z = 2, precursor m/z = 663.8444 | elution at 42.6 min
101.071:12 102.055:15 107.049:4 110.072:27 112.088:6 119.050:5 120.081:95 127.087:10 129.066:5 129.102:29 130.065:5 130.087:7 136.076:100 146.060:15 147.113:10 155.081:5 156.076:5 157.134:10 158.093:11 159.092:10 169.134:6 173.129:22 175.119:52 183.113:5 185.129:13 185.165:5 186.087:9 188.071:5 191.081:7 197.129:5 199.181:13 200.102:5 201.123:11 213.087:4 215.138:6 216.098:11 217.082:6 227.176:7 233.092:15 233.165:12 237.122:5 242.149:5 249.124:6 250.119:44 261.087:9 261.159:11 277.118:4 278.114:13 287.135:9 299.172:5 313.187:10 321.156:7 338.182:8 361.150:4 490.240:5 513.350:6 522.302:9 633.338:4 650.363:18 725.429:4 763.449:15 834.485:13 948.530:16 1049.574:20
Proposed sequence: NYTNAIQALYR
Conf.: 99%
Modified residues: none | Calculated monoisotopic mass: 1325.6728 Da | Precursor error: +1.1 ppm
Annotation:
101.071 12 Q immonium
102.055 15 unassigned
107.049 4 unassigned
110.072 27 unassigned
112.088 6 R-17 immonium
119.050 5 unassigned
120.081 95 unassigned
127.087 10 unassigned
129.066 5 unassigned
129.102 29 unassigned
130.065 5 unassigned
130.087 7 unassigned
136.076 100 Y immonium
146.060 15 unassigned
147.113 10 unassigned
155.081 5 unassigned
156.076 5 unassigned
157.134 10 internal AI-28
158.093 11 y1-17
159.092 10 unassigned
169.134 6 unassigned
173.129 22 unassigned
175.119 52 y1
183.113 5 unassigned
185.129 13 internal AI
185.165 5 unassigned
186.087 9 internal NA
188.071 5 unassigned
191.081 7 unassigned
197.129 5 unassigned
199.181 13 unassigned
200.102 5 internal QA
201.123 11 unassigned
213.087 4 unassigned
215.138 6 unassigned
216.098 11 internal TN
217.082 6 unassigned
227.176 7 unassigned
233.092 15 unassigned
233.165 12 unassigned
237.122 5 unassigned
242.149 5 internal IQ
249.124 6 unassigned
250.119 44 a2
261.087 9 b2-17
261.159 11 unassigned
277.118 4 unassigned
278.114 13 b2
287.135 9 internal TNA
299.172 5 internal NAI
313.187 10 internal AIQ
321.156 7 y2-17
338.182 8 y2
361.150 4 b3-18
490.240 5 unassigned
513.350 6 unassigned
522.302 9 y4
633.338 4 y5-17
650.363 18 y5
725.429 4 unassigned
763.449 15 y6
834.485 13 y7
948.530 16 y8
1049.574 20 y9

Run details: Digested with trypsin. Fragmentation technique: HCD.